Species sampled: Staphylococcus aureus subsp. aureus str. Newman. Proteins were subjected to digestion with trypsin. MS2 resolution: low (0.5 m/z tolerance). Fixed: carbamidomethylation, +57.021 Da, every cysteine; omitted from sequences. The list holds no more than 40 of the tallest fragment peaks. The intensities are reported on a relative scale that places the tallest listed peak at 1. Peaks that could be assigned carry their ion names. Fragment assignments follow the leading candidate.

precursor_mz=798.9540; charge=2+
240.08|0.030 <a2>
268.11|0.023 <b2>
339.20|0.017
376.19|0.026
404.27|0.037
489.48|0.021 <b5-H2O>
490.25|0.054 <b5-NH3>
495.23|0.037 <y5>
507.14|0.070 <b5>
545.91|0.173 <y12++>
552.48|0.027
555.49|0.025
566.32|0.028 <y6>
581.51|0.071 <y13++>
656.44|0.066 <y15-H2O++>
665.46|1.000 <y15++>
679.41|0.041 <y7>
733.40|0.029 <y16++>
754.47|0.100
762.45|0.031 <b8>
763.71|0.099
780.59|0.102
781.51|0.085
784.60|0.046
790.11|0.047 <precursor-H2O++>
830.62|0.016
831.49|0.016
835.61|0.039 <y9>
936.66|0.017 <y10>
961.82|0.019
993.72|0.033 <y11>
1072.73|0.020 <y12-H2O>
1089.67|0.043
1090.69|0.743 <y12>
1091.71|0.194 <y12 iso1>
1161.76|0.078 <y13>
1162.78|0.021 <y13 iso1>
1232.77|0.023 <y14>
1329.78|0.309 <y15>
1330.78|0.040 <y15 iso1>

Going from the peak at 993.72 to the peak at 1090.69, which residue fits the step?
Gap 96.97: proline (P), residue mass 97.05.

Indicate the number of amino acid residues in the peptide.
Its length is 17 residues.

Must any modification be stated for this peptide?
Yes. Present: a heavy SILAC label on K2 and a heavy SILAC label on R17.

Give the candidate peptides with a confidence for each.
1. MK(+8)PAAPGTGVIAGGPVR(+10) (secure, 99%)

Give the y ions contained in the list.
y5, y6, y7, y9, y10, y11, y12, y13, y14, y15 and y16.

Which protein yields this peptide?
Small ribosomal subunit protein uS5 (rpsE, A6QJ75), residues 96 to 112.